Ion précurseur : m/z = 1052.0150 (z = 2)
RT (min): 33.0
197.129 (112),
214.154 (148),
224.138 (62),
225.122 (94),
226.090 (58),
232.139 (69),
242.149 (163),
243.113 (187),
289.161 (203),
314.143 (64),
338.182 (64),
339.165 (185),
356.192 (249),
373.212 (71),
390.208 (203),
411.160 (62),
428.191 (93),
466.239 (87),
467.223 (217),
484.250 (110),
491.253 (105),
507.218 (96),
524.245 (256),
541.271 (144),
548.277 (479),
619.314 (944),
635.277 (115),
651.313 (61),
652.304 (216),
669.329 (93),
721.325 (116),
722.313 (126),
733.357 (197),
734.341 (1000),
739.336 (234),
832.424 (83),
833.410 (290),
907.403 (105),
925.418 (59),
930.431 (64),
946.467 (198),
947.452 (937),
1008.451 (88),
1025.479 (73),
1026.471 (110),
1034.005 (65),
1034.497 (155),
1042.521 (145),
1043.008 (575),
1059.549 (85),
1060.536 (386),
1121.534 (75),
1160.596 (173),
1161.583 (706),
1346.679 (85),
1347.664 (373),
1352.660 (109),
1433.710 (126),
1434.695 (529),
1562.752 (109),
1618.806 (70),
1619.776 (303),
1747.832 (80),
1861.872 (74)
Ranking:
  QLNQGQSWTINVN(+0.98)AGTTGGR	high, 95%
Modifications: deamidation on N13
Chemical formula: C87H139N29O32
Precursor mass error: +0.6 ppm
Share of listed intensity explained: 80%
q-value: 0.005
Source protein: (wild Malaysian banana) hypothetical protein (GSMUA_179380.1, A0A804JN51)
Location: 50-69
Measured neutral mass: 2102.015 Da
Ion assignments:
734.341  y8
619.314  y7
947.452  y10
1161.583  y12
1043.008  precursor-H2O++
1434.695  y14
548.277  y6
1060.536  y11
1347.664  y13
1619.776  y16
833.410  y9
524.245  b5-NH3
356.192  b3
739.336  b7-NH3
467.223  b4-NH3
652.304  b6-NH3
289.161  y3
390.208  y4
339.165  b3-NH3
242.149  b2
214.154  a2
1042.521  y11-H2O
541.271  b5
484.250  b4
1352.660  b12-NH3
1562.752  y15
491.253  y5
225.122  b2-NH3
428.191  int NQGQ
669.329  b6
466.239  b4-H2O
1747.832  y17
1861.872  y18
1025.479  b9-H2O
232.139  y2
338.182  b3-H2O
314.143  int QGQ
930.431  y10-NH3
224.138  b2-H2O
651.313  b6-H2O
925.418  b8-NH3

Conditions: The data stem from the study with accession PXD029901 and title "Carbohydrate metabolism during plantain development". In terms of species, the sample is from Musa AAB Group. Recorded for this sample: material: fruit pulp; extract: phenol extraction, ammonium acetate precipitation, tryptic digest. Proteins were digested with trypsin. Recorded on Q Exactive.